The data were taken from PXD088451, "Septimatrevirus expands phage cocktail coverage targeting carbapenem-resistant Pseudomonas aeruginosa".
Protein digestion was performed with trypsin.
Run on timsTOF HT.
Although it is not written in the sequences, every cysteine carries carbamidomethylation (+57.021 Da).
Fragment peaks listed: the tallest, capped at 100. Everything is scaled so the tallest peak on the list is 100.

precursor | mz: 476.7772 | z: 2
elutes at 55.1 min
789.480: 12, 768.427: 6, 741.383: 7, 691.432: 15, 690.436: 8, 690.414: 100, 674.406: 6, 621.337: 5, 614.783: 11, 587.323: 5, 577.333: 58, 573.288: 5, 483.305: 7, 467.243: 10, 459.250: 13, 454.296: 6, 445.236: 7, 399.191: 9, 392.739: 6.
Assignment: YVLTLSTR [more likely than not]
Precursor neutral mass: 951.540 Da
Peak labels: 459.250 (y(4)-NH3); 577.333 (y(5)); 690.414 (y(6)); 789.480 (y(7))